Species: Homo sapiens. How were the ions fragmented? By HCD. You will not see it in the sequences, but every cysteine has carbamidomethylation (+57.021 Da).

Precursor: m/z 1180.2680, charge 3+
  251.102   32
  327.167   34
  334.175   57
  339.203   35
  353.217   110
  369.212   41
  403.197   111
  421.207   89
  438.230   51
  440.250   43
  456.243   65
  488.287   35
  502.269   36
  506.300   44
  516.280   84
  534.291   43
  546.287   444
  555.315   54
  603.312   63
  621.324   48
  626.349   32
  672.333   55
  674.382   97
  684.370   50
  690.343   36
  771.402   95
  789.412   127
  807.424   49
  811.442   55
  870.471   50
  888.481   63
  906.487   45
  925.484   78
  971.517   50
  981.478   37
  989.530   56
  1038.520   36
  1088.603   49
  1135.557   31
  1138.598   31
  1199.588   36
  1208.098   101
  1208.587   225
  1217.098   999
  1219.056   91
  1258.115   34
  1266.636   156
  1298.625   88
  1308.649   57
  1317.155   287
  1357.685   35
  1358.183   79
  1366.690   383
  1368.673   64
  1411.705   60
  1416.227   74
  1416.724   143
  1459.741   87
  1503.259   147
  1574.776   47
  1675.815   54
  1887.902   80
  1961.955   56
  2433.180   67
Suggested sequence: GLYSLSSVVTVPSSSLGTQTYICNVNHKPSNTK 0.99
Elemental formula: C153H248N42O52S; Precursor mass error: +1.4 ppm; Bond coverage: 19 of 32; Measured neutral mass: 3537.782 Da; Order not shown by the fragments: G1-Y3, P12-L16, G17-Q19, N24-V25, P29-K33
Fragment ions: y5 (546.287), y6 +K (674.382), y7 +H (811.442), y8 +N (925.484), y10 +NV (1138.598), y11 +C (1298.625), y12 +I (1411.705), y13 +Y (1574.776), y14 +T (1675.815), y17 +GTQ (1961.955), y17^2 (981.478), y22 (2433.180), y22^2 (1217.098), y23^2 +V (1266.636), y24^2 +T (1317.155), y25^2 +V (1366.690), y26^2 +V (1416.227), y27^2 +S (1459.741), y28^2 +S (1503.259), b3 +GLY (334.175), b4 +S (421.207), b5 +L (534.291), b6 +S (621.324), b8 +SV (807.424), b9 +V (906.487), y16-NH3 (1887.902), y22-H2O^2 (1208.098), y22-NH3^2 (1208.587), y23-NH3^2 (1258.115), y24-NH3^2 (1308.649), y25-H2O^2 (1357.685), y25-NH3^2 (1358.183), b4-H2O (403.197), b5-H2O (516.280), b6-H2O (603.312), b7-H2O (690.343), b8-H2O (789.412), b9-H2O (888.481), b10-H2O (989.530), b11-H2O (1088.603), a5 (506.300), int YS (251.102), y26^2 isotope (1416.724)